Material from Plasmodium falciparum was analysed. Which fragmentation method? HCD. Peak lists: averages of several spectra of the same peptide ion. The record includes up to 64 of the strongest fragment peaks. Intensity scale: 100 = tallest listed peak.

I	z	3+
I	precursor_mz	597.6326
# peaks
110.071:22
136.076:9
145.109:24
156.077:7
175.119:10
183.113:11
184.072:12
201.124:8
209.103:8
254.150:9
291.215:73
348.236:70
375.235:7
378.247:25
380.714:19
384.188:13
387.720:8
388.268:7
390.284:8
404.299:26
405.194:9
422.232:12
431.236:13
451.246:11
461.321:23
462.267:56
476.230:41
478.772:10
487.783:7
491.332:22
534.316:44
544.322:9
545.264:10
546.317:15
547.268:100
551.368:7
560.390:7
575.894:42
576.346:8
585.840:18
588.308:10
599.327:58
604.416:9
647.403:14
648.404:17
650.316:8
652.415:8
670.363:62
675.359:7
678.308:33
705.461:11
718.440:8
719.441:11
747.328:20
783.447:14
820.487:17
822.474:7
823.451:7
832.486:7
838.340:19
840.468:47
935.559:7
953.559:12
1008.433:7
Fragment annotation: H immonium = 110.07 | tag ion = 145.11 | y1 = 175.12 | int SL-H2O = 183.11 | int SL = 201.12 | int AH = 209.10 | y3 = 375.24 | b2 = 405.19 | y4 = 462.27 | b3 = 476.23 | b4 = 547.27 | y5 = 599.33 | a5 = 650.32 | y6 = 670.36 | b5 = 678.31 | y7 = 783.45 | b6 = 838.34 | y8 = 840.47 | y9 = 953.56
Proposed sequence: [iTRAQ4plex]-EMAAMC[Carbamidomethyl]LGLAHSLSR (0.99)
Chemical formula: C71[13C]3H127N22[15N]O22S3; Explained intensity: 44%; Cleavages seen: 12 of 14; Residues the ladder does not order: E1-M2, L13-S14